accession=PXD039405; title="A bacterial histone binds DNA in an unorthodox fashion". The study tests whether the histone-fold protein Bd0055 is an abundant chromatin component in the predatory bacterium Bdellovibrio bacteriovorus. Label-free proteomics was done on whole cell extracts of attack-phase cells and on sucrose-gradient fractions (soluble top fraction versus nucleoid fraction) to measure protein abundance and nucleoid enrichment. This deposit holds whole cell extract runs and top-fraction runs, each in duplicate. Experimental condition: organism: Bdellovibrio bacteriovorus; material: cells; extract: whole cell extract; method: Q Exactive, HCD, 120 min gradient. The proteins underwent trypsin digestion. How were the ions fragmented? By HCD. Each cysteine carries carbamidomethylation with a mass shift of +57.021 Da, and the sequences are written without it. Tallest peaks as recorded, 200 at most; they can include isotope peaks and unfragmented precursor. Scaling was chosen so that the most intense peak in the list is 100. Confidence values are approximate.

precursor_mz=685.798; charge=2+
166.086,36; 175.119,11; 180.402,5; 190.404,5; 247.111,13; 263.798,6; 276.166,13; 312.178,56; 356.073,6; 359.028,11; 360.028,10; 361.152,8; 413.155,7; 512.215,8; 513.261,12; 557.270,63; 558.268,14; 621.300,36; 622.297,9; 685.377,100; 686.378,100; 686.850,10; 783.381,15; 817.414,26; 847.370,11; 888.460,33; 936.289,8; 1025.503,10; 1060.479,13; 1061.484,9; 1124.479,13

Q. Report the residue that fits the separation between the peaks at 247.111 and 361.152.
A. gap=114.041; residue=asparagine (N); residue mass=114.043

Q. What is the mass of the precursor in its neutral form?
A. Take the m/z, subtract 1.00728, multiply what remains by 2, and you get 1369.581 Da.

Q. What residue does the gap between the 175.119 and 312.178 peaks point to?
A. Here the gap is 137.059, a match for histidine (H) with its residue mass of 137.059.

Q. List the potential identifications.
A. VM[Oxidation]NYTM[Oxidation]TADHR (firm, 99%)

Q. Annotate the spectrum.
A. y1 (175.119), b2 (247.111), y2 (312.178), b3 (361.152), y7 (847.370), y9-CH4SO (1060.479), y9-CH4SO iso1 (1061.484), y9 (1124.479)

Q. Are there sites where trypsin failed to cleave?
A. Zero missed sites.

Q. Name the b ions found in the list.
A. b2 and b3.

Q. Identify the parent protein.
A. Dihydrolipoamide acetyltransferase component of pyruvate dehydrogenase complex (AZI87_10355, A0A162H3B4, Bdellovibrio bacteriovorus), residues 511 to 521; the same sequence is also encoded elsewhere (other genes: 2).